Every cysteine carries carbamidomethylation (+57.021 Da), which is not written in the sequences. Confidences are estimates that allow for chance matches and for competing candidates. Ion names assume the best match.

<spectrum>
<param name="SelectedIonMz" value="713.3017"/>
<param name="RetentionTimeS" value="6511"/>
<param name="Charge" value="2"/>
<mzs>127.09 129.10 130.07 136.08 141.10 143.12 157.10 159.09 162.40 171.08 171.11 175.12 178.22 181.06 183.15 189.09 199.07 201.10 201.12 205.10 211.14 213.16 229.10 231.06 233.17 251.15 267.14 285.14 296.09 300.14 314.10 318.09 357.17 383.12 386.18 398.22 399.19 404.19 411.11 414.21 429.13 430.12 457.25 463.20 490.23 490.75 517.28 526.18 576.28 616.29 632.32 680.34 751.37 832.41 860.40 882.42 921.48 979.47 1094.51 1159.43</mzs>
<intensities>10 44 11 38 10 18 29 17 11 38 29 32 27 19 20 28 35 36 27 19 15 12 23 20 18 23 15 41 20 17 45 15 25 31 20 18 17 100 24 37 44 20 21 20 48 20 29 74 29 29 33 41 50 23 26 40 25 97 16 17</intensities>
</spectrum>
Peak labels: 136.08 = immonium Y, 189.09 = a2+, 199.07 = b2-H2O+, 201.10 = internal PM-CO, 229.10 = internal PM, 231.06 = internal DD, 251.15 = internal IH, 267.14 = y2+, 285.14 = internal HF, 300.14 = internal PMA, 314.10 = b3-H2O+, 318.09 = internal SDD, 386.18 = y3-H2O+, 404.19 = y3+, 414.21 = internal YIH, 429.13 = b4-H2O+, 463.20 = internal PMAY, 490.23 = y8++, 517.28 = y4+, 526.18 = b5-H2O+, 680.34 = y5+, 751.37 = y6+, 882.42 = y7+, 979.47 = y8+, 1094.51 = y9+
Interpretation: ESDDPMAYIHFT
Estimated probability: 99%
Not ruled out: nothing close
PTMs: none
Mass error: -2.1 ppm
Explained intensity: 55%
Bonds covered: 8 of 11
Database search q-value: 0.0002
Specificity: one end was not made by the enzyme

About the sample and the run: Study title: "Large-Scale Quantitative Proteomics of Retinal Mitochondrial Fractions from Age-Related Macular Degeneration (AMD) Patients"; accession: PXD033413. The sample under study is from Homo sapiens. Sample details: material: retinal pigment epithelium, organelle-enriched fraction; clinical group: early AMD (Minnesota Grading System stage 2). Proteins were subjected to digestion with trypsin. Acquired on Orbitrap Fusion Lumos.